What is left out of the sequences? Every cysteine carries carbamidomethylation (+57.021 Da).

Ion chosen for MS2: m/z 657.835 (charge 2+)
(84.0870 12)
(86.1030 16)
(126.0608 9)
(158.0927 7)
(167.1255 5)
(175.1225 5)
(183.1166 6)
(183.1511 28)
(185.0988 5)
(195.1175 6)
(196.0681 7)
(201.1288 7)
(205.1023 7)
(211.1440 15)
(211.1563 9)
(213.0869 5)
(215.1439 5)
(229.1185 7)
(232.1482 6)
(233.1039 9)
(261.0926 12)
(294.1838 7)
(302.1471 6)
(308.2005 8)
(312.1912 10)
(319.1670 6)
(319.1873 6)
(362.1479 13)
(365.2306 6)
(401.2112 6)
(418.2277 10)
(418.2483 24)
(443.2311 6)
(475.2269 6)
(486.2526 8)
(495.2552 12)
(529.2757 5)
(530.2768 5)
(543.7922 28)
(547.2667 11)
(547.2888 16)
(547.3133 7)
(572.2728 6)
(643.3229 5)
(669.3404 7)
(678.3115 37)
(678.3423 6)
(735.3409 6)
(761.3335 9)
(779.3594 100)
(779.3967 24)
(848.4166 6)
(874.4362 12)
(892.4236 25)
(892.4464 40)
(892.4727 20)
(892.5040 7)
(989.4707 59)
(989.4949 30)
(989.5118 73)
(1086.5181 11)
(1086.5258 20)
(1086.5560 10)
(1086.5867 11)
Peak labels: 175.1225 = y1, 232.1482 = y2, 319.1670 = y3, 418.2483 = y4, 547.2888 = y5, 678.3115 = y6, 779.3594 = y7, 892.4464 = y8, 989.5118 = y9, 495.2552 = y9^2, 1086.5560 = y10, 543.7922 = y10^2, 229.1185 = b2, 158.0927 = y1-NH3, 302.1471 = y3-NH3, 401.2112 = y4-NH3, 529.2757 = y5-H2O, 530.2768 = y5-NH3, 761.3335 = y7-H2O, 874.4362 = y8-H2O, 486.2526 = y9-H2O^2, 201.1288 = a2, 183.1511 = internal PI-CO, 211.1440 = internal PI, 213.0869 = internal DP, 261.0926 = internal ME, 294.1838 = internal PIT-H2O, 308.2005 = internal PPI, 312.1912 = internal PIT, 443.2311 = internal PITM, 475.2269 = internal ITME, 572.2728 = internal PITME
Proposed peptide: LDPPITMEVSGR
Est. probability: 0.50
Other candidates: LDPPLTMEVSGR 0.50
Leucine and isoleucine cannot be told apart here.
Neutral mass: 1313.655 Da

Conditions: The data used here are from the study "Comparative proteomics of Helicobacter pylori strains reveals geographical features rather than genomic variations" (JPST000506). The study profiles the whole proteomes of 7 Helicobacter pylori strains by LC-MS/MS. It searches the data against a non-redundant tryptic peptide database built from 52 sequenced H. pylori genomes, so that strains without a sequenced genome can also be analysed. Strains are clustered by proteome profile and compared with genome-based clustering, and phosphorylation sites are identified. Conditions of this sample: organism: Helicobacter pylori. The peptides come from proteins digested with trypsin.